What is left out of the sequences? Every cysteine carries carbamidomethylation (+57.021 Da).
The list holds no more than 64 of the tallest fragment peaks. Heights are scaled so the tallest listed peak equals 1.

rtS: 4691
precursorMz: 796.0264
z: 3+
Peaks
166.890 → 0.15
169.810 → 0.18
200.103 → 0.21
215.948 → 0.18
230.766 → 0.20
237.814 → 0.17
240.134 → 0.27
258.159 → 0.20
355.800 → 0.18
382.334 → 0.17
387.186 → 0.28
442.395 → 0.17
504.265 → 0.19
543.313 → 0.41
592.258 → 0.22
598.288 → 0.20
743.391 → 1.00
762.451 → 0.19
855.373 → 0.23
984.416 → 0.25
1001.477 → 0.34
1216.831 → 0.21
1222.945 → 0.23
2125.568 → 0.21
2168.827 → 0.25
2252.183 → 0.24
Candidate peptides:
1) [Gln->pyro-Glu]-QEEVKEEEQAAMEEPAAVEEK (confidence 0.90)
Modifications: cyclisation to pyroglutamate on the N-terminus
Formula: C99H156N24O42S
Theoretical neutral mass: 2385.0530 Da
Share of listed intensity explained: 43%
Bonds covered: 6 of 20
Source protein: Keratin, type II cytoskeletal 8-like (LOC115583920, A0A671XHD7)
Protein positions: 578-598
Protein's organism: Sparus aurata
Observed mass: 2385.057 Da
Assignments:
504.265	y4
743.391	y7
1001.477	y9
855.373	b7
984.416	b8
592.258	b10++
387.186	y3-H2O
240.134	int PAA

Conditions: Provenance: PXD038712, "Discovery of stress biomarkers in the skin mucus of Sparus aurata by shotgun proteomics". Sample source (organism): Sparus aurata. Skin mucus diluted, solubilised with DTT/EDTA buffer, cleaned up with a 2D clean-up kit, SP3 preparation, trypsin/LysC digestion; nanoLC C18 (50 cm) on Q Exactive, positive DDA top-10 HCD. The peptides result from digestion with trypsin. Instrument: Q Exactive.